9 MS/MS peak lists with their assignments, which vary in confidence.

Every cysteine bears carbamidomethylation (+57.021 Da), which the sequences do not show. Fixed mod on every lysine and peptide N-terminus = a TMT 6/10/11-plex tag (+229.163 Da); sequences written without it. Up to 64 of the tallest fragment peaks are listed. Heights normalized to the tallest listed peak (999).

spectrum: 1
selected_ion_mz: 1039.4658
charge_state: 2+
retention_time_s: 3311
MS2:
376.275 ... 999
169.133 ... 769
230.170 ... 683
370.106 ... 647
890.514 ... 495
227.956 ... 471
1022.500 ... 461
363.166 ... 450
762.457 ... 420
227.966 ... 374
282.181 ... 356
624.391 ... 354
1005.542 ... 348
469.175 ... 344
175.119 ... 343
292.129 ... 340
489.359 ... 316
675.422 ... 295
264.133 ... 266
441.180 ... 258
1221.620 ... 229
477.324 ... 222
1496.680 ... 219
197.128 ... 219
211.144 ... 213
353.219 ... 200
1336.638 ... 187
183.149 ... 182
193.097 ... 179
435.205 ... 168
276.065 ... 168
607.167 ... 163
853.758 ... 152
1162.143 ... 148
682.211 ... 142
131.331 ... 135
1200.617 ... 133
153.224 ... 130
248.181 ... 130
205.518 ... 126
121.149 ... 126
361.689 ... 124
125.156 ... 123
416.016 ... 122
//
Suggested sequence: no reliable match

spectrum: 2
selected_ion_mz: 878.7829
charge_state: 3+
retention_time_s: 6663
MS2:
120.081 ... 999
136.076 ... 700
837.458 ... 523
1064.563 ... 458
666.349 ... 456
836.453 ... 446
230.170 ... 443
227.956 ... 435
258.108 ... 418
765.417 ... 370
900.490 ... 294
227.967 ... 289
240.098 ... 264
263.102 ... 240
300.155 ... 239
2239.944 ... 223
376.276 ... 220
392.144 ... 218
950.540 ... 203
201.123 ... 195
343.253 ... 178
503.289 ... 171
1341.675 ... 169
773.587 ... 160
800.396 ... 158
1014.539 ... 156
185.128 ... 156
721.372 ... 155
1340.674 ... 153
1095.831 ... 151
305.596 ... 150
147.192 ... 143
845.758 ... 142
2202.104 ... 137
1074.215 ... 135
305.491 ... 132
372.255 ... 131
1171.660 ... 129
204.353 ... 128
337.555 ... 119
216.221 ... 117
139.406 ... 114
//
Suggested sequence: no confident match

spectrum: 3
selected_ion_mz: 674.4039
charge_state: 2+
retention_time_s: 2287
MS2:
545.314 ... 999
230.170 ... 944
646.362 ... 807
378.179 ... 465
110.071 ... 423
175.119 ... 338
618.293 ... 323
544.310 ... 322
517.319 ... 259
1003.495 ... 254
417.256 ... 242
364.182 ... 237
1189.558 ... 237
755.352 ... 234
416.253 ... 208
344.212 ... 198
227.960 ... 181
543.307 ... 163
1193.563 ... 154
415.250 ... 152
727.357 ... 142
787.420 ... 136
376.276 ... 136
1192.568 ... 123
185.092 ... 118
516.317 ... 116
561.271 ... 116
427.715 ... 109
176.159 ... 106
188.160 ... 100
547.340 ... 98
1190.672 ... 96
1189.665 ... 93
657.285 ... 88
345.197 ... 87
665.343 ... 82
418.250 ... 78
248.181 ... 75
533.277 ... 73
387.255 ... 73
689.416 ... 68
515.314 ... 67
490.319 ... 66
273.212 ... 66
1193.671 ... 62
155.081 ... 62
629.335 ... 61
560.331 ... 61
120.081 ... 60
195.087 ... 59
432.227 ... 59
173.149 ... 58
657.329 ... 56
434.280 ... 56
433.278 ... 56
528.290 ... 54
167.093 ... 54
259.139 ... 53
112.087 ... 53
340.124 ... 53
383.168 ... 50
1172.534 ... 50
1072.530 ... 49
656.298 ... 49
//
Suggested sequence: STLQAQNK
Conf.: low, 55%
Marked peaks: 230.170 -> whole tag, 376.276 -> y1, 418.250 -> b2, 490.319 -> y2, 689.416 -> y4

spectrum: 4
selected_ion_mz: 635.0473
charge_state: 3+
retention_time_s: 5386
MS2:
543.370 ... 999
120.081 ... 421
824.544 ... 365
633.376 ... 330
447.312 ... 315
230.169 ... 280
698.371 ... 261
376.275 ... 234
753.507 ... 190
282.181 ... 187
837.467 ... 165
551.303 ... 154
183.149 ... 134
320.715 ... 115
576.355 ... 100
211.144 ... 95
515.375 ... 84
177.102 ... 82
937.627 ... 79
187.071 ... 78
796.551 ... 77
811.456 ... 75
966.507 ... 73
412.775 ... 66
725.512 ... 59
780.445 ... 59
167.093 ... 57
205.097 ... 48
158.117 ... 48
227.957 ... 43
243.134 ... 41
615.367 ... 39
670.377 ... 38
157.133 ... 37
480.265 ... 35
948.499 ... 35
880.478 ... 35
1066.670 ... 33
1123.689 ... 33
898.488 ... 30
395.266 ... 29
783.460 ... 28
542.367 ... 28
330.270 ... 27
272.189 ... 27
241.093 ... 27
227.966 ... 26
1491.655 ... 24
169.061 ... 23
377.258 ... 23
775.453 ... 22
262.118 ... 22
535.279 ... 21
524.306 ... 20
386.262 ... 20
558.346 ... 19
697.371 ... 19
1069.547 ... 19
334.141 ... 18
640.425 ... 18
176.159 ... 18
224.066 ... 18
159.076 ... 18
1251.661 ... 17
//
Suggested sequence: not identified

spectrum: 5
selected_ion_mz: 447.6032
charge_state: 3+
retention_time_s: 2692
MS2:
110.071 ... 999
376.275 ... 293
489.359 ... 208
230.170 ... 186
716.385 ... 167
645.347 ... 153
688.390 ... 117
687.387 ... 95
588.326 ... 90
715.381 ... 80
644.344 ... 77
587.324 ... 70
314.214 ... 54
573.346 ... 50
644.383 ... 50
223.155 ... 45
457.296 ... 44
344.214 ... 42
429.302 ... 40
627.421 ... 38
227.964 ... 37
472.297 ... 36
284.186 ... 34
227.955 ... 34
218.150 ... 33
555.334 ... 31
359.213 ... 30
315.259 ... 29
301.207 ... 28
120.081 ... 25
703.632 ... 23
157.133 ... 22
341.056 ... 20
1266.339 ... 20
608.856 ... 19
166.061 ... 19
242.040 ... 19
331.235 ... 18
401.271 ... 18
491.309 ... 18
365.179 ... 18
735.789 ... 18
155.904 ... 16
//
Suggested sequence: IEDGAHIK
Conf.: fairly high, 90%
Modified residues: only the fixed ones
Explained intensity: 60%
Marked peaks: 110.071 -> H immonium, 230.170 -> whole tag, 315.259 -> a1, 376.275 -> y1, 472.297 -> b2, 489.359 -> y2, 587.324 -> b3, 644.344 -> b4, 687.387 -> a5, 715.381 -> b5

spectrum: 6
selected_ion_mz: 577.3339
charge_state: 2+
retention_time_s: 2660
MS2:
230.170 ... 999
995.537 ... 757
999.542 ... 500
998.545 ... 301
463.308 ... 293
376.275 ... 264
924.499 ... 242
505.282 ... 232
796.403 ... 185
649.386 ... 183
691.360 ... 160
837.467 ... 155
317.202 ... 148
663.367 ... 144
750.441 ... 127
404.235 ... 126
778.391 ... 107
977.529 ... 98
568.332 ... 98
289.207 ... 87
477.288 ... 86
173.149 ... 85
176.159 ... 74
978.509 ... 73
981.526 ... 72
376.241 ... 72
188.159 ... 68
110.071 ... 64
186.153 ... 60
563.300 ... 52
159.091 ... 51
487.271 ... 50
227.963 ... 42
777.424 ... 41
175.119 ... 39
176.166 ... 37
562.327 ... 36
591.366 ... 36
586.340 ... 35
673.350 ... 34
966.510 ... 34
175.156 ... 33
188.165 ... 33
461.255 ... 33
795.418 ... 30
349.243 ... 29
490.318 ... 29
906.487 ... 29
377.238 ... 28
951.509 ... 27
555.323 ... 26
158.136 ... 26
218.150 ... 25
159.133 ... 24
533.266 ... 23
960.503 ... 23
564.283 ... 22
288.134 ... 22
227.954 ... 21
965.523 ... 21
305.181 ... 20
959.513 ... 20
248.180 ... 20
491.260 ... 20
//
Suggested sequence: SSGYGPK
Conf.: very low, 25%
Marked peaks: 230.170 -> whole tag, 289.207 -> a1, 317.202 -> b1, 376.241 -> a2, 376.275 -> y1, 404.235 -> b2, 461.255 -> b3, 568.332 -> p-H2O^2, 750.441 -> y5, 778.391 -> b6, 837.467 -> y6

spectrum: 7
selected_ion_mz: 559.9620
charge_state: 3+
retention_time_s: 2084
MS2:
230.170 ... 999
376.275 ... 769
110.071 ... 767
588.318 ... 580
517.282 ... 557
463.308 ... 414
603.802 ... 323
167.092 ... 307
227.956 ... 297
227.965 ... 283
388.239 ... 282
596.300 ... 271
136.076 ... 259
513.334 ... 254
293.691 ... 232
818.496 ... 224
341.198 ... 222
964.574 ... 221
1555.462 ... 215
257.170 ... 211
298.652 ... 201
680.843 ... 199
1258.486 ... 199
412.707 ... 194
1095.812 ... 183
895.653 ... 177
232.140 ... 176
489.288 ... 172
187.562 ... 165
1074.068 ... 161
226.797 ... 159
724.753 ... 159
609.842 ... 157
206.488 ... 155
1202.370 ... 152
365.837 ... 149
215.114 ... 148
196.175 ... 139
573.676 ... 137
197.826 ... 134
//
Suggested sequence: SAEAENGETPSK
Conf.: medium, 70%
Marked peaks: 230.170 -> whole tag, 376.275 -> y1, 388.239 -> b2, 463.308 -> y2, 489.288 -> a3, 517.282 -> b3, 588.318 -> b4

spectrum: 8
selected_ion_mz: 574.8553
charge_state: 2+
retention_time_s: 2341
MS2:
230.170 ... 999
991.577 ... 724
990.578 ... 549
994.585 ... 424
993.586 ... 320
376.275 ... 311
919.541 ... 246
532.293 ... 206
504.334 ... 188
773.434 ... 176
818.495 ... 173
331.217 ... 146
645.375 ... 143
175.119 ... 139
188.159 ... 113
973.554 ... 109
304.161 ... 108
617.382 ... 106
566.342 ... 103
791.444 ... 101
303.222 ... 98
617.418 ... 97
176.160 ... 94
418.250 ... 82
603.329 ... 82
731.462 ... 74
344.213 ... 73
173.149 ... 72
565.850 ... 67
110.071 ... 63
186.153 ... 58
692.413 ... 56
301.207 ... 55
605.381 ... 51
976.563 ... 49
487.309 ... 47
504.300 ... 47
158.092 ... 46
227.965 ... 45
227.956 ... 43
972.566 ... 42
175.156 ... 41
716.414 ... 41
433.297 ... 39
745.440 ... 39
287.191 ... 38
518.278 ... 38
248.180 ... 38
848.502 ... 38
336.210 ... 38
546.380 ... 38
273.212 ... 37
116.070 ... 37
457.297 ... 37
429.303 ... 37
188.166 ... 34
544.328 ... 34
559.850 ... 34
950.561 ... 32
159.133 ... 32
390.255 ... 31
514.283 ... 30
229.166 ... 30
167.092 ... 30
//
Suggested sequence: ASSGAIGK
Conf.: medium, 65%
Marked peaks: 230.170 -> whole tag, 273.212 -> a1, 301.207 -> b1, 376.275 -> y1, 433.297 -> y2, 504.300 -> a4, 514.283 -> b4-H2O, 532.293 -> b4, 546.380 -> y3, 565.850 -> p-H2O^2, 566.342 -> p-NH3^2, 603.329 -> b5, 617.418 -> y4, 716.414 -> b6, 745.440 -> a7, 773.434 -> b7, 848.502 -> y7

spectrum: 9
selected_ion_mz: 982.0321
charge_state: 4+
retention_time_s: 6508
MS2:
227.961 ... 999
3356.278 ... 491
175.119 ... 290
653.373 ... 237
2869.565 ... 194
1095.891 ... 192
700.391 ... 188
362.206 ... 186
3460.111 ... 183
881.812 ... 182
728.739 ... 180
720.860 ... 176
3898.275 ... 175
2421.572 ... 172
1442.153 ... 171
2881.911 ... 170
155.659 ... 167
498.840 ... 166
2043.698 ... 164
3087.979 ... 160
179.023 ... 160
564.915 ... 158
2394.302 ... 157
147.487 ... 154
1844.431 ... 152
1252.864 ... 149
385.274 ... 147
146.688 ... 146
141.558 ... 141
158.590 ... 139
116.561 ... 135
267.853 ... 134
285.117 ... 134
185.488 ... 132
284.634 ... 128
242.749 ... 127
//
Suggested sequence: no confident match

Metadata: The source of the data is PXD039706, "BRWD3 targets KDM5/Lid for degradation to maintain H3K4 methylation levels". The biological material was derived from Drosophila melanogaster. Experimental condition: material: embryos; time: 18-24 h after egg laying; extract: anti-HA immunoprecipitation; mixed conditions: BRWD3-HA IP and Oregon-R control IP, 3 replicates each. The protease used was trypsin. Acquisition details: instrument Orbitrap Fusion, fragmentation HCD.